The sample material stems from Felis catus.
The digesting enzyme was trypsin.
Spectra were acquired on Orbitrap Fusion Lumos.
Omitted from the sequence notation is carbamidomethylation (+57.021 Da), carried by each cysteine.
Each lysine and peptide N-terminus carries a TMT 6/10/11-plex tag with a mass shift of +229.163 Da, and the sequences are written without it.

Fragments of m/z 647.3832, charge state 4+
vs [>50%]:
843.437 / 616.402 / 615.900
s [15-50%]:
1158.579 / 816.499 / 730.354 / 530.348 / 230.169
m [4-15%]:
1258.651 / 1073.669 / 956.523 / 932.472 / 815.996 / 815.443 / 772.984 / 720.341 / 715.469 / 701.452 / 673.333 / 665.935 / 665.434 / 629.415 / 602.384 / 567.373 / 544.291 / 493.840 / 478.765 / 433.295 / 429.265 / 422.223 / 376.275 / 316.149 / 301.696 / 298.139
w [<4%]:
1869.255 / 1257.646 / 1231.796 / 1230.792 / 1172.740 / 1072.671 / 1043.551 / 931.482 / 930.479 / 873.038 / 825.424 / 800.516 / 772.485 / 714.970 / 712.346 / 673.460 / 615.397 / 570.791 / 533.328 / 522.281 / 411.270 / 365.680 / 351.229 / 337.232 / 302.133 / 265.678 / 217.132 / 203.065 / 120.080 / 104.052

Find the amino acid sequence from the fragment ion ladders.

The precursor at m/z 647.3832, charge 4+, has a neutral mass of 2585.504 Da.

With water plus a proton (19.018) as the starting point, the y ladder from the C-terminus reads:
y1 376.275: +357.257 = K(+229.16)
y2 433.295: +57.020 = G
y3 530.348: +97.053 = P
y4 629.415: +99.067 = V
y? 1230.792: +601.377 = unidentified residues
Delta (MH+ - last y): 1355.72 = unidentified residues

With a proton (1.007) as the starting point, the b ladder from the N-terminus reads:
b2 429.265: +428.258 = possibly A + Q, after taking off the terminal +229.16 (order not shown)
b3 544.291: +115.026 = D
b4 673.333: +129.042 = E
b5 730.354: +57.021 = G
b6 843.437: +113.083 = L/I
b7 956.523: +113.086 = L/I
b8 1043.551: +87.028 = S
b9 1158.579: +115.028 = D
b10 1257.646: +99.067 = V

The complement of y 1230.792 lies 99.08 from b 1257.646: V

Together the steps give [gap 428.258]DEGLLSDVV[gap 601.377]VPGK, with each open stretch written as its mass. Mass does not tell L from I, so L stands for either.

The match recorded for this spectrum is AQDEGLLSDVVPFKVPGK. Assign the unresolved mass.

428.258 = [+229.1629]-AQ (calculated 428.259)
601.377 = PFK[+229.1629] (calculated 601.379)
Its calculated mass is 2585.504 Da, and the precursor gives 2585.504.

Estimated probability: 0.99
Identified fragments: 120.080 = F immonium; 203.065 = int SD; 230.169 = intact tag; 265.678 = y3 2+; 298.139 = int LSD-H2O; 302.133 = int SDV; 316.149 = int LSD; 376.275 = y1; 429.265 = b2; 433.295 = y2; 493.840 = y5 2+; 530.348 = y3; 544.291 = b3; 567.373 = y6 2+; 602.384 = int PFK; 615.900 = y7 2+; 616.402 = y7 2+ isotope; 629.415 = y4; 665.434 = y8 2+; 665.935 = y8 2+ isotope; 673.333 = b4; 701.452 = int VPFK; 712.346 = b5-H2O; 714.970 = y9 2+; 715.469 = y9 2+ isotope; 730.354 = b5; 772.485 = y10 2+; 815.443 = a6; 815.996 = y11 2+; 816.499 = y11 2+ isotope; 825.424 = b6-H2O; 843.437 = b6; 956.523 = b7; 1043.551 = b8; 1158.579 = b9; 1230.792 = y7; 1231.796 = y7 isotope; 1257.646 = b10